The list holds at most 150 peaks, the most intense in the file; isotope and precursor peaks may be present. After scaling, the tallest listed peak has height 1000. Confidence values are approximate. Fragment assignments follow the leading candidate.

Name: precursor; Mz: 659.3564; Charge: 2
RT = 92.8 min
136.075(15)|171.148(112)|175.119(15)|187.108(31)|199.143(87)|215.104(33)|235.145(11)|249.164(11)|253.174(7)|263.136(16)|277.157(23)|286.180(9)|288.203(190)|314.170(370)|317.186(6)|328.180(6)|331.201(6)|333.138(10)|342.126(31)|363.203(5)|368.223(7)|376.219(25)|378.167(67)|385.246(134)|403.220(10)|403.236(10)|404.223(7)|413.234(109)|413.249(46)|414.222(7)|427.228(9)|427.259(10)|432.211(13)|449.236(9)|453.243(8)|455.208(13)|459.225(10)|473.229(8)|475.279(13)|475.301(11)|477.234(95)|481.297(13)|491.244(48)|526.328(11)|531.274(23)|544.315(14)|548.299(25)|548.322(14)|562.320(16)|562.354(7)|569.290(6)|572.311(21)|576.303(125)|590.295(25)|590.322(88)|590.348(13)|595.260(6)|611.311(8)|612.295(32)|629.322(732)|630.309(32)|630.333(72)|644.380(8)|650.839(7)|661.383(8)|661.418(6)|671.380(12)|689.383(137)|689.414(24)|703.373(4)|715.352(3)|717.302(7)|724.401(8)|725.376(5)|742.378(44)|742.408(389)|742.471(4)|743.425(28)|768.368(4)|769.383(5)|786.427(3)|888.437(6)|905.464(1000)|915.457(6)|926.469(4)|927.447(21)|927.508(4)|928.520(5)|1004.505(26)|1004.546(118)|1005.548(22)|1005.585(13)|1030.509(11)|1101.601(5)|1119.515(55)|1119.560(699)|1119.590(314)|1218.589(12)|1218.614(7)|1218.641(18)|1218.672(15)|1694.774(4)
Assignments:
y(1)	175.119
y(2)	288.203
y(3)	403.236
y(5)	629.322
y(6)	742.408
y(7)	905.464
y(7)^2	453.243
y(8)	1004.546
y(9)	1119.560
y(10)	1218.641
b(2)	199.143
b(3)	314.170
b(4)	413.234
b(5)	576.303
b(6)	689.383
b(7)	786.427
b(9)	1030.509
y(5)-H2O	611.311
y(5)-NH3	612.295
y(6)-H2O	724.401
y(6)-NH3	725.376
y(7)-NH3	888.437
b(6)-H2O	671.380
a(2)	171.148
a(3)	286.180
a(4)	385.246
precursor-NH3^2	650.839
internal-VD-CO	187.108
internal-VD	215.104
internal-DVY	378.167
internal-VDVY	477.234
imm. Y	136.075
y(8) 13C	1005.548
Candidates:
- VVDVYLPEDIR, 99%
Mods: none
Mass error: +0.5 ppm
Explained intensity: 77%
Backbone bonds with an ion: 10 of 10
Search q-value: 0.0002
Source protein: Otoferlin (D915_003628, A0A4E0S279)
Location: 1208-1218
Organism: Fasciola hepatica
Neutral mass: 1316.698 Da
Residues the ladder does not order: none

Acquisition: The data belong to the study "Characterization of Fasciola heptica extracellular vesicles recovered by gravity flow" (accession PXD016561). The specimen is from Fasciola hepatica. Sample details: material: extracellular vesicles from excretory-secretory products; time: adult stage, 5 h culture; extract: gravity flow dialysis isolation. Digestion protease: trypsin.